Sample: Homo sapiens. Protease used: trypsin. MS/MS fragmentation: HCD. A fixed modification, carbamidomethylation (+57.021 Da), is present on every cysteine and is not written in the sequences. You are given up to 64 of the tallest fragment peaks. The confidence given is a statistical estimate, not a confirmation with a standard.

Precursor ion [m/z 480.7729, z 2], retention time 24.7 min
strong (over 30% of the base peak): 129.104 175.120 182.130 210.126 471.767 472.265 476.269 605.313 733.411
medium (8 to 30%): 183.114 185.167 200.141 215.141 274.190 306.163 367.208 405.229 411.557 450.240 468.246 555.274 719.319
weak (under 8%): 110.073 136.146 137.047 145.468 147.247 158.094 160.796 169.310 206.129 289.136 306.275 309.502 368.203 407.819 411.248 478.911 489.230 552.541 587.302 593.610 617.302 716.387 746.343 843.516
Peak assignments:
| m/z | ion |
|---|---|
| 158.09 | y1-NH3 |
| 175.12 | y1 |
| 200.14 | a2 |
| 210.13 | b2-H2O |
| 289.14 | y2-NH3 |
| 306.16 | y2 |
| 367.21 | y6++ |
| 405.23 | y3 |
| 468.25 | b4-NH3 |
| 471.77 | p-H2O++ |
| 472.27 | p-NH3++ |
| 476.27 | y4 |
| 587.30 | y5-H2O |
| 605.31 | y5 |
| 716.39 | y6-NH3 |
| 733.41 | y6 |
Proposed peptide: QVKEAVMR [99%]
Chemical formula: C40H73N13O12S | Matched intensity: 66% | Protein match: Toll/interleukin-1 receptor domain-containing adapter protein (TIRAP, P58753) | Residues: 208-215 | Order taken from the database: Q1-V2